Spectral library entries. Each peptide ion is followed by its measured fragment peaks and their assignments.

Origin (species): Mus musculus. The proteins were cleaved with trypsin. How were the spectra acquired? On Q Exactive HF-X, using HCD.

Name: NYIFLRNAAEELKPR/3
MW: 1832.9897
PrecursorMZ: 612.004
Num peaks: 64
129.102 307
130.087 90
136.076 340 imm Y
147.113 102
172.072 60
173.128 59
175.119 81 y1
187.144 47
197.128 45
201.123 71
215.139 87
217.815 68
221.084 53
235.144 64
239.095 118
243.146 260
249.122 49
250.118 190 a2
271.140 145
272.171 60 y2
278.112 50 b2
285.009 53
299.061 112
300.061 68
353.186 95
354.175 52
355.069 418
356.070 472
357.066 217
372.187 55
385.100 46
390.207 90
468.236 46
474.235 45
491.265 77
501.244 97
519.255 53
563.318 56
564.314 42
569.374 43
579.590 44
592.323 47 y10^2
603.301 48
605.283 77
608.311 71
648.870 56 y11^2
667.844 41
688.336 46
705.367 999
722.406 250 y12^2
762.384 49
771.440 66 y6
778.950 266 y13^2
779.943 47
796.970 48
806.414 361
843.373 55
852.371 49
860.467 43 y14^2
861.481 45
865.461 58
915.549 47
935.456 58
953.483 517
Posterior probability: 0.99

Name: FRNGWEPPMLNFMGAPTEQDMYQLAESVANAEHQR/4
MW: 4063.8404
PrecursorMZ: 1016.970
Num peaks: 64
440.239 144 y3
455.212 115
504.945 117
553.286 133 internal PPMLN
569.279 90 y4
571.233 127 internal PTEQD
614.799 89 b10^2
633.311 82
640.317 98 y5
670.366 156
671.821 200 b11^2
700.347 125 internal PPMLNF
745.355 286 b12^2
748.389 596
754.363 174 y6
756.913 548
762.372 94 a6
773.023 233 y20^3
783.453 102
790.364 678 b6
810.877 117 b13^2
825.396 316 y7
838.365 83
839.386 207 b14^2
874.910 234 b15^2
924.471 120 y8
951.461 113
993.392 104
995.475 104 y17^2
1011.498 307 y9
1036.547 84
1050.543 153
1074.546 92
1092.525 130
1092.832 87
1093.551 87
1095.514 93
1106.481 94
1110.500 82 y19^2
1115.510 217 b9
1140.544 230 y10
1143.579 196
1150.529 178 y20-17^2
1159.041 999 y20^2
1174.271 95
1194.572 192 y11-17
1195.052 103
1211.585 405 y11
1214.580 92
1223.072 445 y22^2
1228.591 179 b10
1265.641 89
1288.591 166 y23^2
1324.663 223 y12
1335.667 147
1342.640 219 b11
1362.638 92
1421.686 88
1452.723 130 y13
1490.733 85
1512.824 159
1615.788 105 y14
1746.835 95 y15
1748.812 219 b15
Posterior probability: 0.99

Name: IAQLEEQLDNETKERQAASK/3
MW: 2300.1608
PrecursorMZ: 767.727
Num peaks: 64
185.128 260 b2
197.128 87
200.103 204 internal AQ
214.155 129 internal QL-28
216.641 55
216.666 265
234.146 65 y2
240.098 77 internal EQ-18
242.149 70 internal QL
243.131 47 internal LE
258.108 72 internal EQ
305.179 47 y3
313.187 644 b3
341.179 43
354.162 46
371.194 54 internal QLE
410.429 50
410.486 72
426.269 84 b4
442.228 65 internal AQLE
631.325 196 y11^2
688.835 169 y12^2
688.965 46
694.671 92
695.323 47
700.349 332
704.343 63
718.353 80
724.365 49
725.050 67
726.849 49
728.362 71
730.026 78 y19^3
745.381 290 y13^2
750.388 68
789.412 66 y7
800.402 96 y14-18^2
800.897 133 y14-17^2
809.414 224 y14^2
809.918 290 y14^2 M+1
810.404 114
864.920 164 y15-18^2
865.436 174 y15-17^2
873.932 647 y15^2
878.424 69
920.440 67
929.457 192 y16-18^2
930.936 76
938.454 988 y16^2
939.946 138
977.978 51
985.986 114 y17-18^2
994.996 999 y17^2
1018.550 89 y9
1050.008 54 y18-18^2
1050.518 288 y18-17^2
1059.019 341 y18^2
1077.033 73
1077.520 96
1094.544 345 y19^2
1261.633 164 y11
1376.678 90 y12
1718.687 43
2129.013 47
Posterior probability: 0.99

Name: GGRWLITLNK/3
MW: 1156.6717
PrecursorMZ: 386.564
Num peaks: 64
84.081 25 imm K-17
86.097 671 imm L/I
88.040 18
102.055 56
103.055 25
110.071 39
120.081 999
129.102 64 y1-18
130.065 18
139.021 19
143.118 216
147.112 20 y1
156.592 32
157.133 159
171.112 96
174.992 25
175.118 182
185.128 177
186.091 75
187.144 34
197.128 49
201.122 56
206.126 21
215.101 24
215.139 146
241.645 31
243.130 49
249.123 383
261.155 73 y2
271.663 129
277.117 157
286.140 97
294.693 23 y5^2
295.148 25
296.160 20
299.158 32
305.693 22
312.177 134
314.171 44
328.204 45
343.160 44
348.690 62
351.235 29 y6^2
374.239 32 y3
379.746 55
384.213 53 b7-17^2
390.201 38
411.245 109
416.298 24
436.288 54
457.228 32 b4
475.287 83 y4
482.283 216
517.343 65
522.309 41
542.316 35 y9-17^2
570.311 79 b5
580.283 23
588.381 166 y5
597.308 409
696.377 202
701.459 52 y6
758.488 110
767.414 147 b7-17
Posterior probability: 0.99